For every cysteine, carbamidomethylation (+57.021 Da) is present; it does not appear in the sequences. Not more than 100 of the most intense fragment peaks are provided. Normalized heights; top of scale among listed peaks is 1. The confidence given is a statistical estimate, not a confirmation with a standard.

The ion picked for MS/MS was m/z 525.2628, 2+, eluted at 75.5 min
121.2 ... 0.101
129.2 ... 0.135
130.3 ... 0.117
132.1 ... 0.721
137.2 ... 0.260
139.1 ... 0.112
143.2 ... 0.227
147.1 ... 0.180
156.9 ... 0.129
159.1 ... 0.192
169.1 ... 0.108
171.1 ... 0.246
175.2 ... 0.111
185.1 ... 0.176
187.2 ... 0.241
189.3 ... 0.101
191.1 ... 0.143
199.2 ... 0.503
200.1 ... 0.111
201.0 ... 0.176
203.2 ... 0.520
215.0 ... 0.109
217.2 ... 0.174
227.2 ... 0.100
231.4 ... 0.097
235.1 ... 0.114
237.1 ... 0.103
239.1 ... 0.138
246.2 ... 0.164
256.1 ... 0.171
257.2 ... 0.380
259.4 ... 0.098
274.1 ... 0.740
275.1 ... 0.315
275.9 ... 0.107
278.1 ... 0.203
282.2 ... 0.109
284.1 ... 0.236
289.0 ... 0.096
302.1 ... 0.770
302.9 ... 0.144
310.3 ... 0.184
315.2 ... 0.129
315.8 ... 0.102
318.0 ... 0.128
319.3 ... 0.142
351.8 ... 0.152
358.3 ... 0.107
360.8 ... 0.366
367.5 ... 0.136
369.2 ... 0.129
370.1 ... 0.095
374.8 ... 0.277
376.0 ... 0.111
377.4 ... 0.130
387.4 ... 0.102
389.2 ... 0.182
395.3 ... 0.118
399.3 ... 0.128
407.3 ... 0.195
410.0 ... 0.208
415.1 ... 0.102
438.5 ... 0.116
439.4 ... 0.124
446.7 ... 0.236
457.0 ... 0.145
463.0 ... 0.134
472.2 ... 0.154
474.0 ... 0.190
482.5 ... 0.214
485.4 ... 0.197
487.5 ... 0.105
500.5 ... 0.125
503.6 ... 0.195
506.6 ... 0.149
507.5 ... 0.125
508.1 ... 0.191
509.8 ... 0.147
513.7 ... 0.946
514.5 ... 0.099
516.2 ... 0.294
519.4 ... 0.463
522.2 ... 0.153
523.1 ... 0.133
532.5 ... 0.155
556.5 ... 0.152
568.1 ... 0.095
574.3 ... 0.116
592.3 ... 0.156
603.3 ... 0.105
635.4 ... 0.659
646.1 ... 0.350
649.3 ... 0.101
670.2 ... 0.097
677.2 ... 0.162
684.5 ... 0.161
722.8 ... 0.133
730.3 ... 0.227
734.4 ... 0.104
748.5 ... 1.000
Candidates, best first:
1. ESDIM(ox)GVVAL (0.98)
PTMs: oxidation on M5 | Formula: C44H76N10O17S | Precursor mass error: -0.0 ppm | Bonds covered: 6 of 9 | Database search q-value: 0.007 | Measured neutral mass: 1048.511 Da | Order not shown by the fragments: E1-S2, D3-M5
Interpreted peaks:
132.1	y1
199.2	b2-H2O
203.2	y2
217.2	b2
302.1	y3
574.3	b5-H2O
592.3	b5
649.3	b6
748.5	b7

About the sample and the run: Organism of origin: Methylorubrum extorquens PA1. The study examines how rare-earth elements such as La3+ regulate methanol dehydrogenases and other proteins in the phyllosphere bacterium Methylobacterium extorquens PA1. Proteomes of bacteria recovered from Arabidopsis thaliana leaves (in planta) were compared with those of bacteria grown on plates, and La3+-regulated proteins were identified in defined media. The sample: strain: PA1; material: bacterial cells; setting: in planta (Arabidopsis thaliana phyllosphere). Cleaved with trypsin. Run on Orbitrap Fusion, fragmented with HCD. Fragment tolerance: 0.5 m/z.